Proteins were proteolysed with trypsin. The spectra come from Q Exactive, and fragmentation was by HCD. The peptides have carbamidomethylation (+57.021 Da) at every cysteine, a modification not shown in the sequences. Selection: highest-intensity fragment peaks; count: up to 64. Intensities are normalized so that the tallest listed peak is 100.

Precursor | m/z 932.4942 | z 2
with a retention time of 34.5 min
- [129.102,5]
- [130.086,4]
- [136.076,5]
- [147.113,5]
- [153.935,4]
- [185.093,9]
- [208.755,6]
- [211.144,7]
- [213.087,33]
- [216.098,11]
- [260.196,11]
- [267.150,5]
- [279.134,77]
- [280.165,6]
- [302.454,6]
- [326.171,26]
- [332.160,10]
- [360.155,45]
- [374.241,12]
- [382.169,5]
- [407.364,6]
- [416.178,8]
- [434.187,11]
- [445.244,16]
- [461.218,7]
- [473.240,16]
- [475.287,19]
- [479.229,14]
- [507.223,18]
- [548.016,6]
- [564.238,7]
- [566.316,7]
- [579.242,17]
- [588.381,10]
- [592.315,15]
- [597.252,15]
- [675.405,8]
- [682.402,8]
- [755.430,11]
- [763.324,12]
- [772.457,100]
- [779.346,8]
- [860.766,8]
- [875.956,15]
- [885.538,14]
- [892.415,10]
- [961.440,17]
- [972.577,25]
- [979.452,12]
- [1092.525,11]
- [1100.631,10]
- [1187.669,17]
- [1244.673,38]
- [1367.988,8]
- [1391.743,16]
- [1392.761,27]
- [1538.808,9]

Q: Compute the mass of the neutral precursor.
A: 1862.974 Da, i.e. (m/z − 1.00728) × 2.

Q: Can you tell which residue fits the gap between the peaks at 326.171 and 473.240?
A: gap=147.069; residue=phenylalanine (F); residue mass=147.068

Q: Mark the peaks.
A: 129.10 = y1-H2O, 130.09 = y1-NH3, 147.11 = y1, 185.09 = int PS, 211.14 = b2, 213.09 = int PD, 216.10 = int SQ, 260.20 = y2, 326.17 = b3, 360.16 = int PDF, 374.24 = y3, 445.24 = a4, 473.24 = b4, 475.29 = y4, 507.22 = int PDFF, 675.41 = y6, 755.43 = y7-NH3, 772.46 = y7, 875.96 = y16²⁺, 885.54 = y8, 892.42 = b8, 961.44 = b9-H2O, 972.58 = y9, 979.45 = b9, 1092.53 = b10, 1100.63 = y10, 1187.67 = y11, 1244.67 = y12, 1391.74 = y13, 1538.81 = y14

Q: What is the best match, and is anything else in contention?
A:
1. IPDFFGSQSLPSLTNLK - 99%

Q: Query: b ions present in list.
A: b2, b3, b4, b8, b9 and b10.

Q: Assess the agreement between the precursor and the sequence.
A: The calculated m/z is 932.4962, so the error is -2.1 ppm.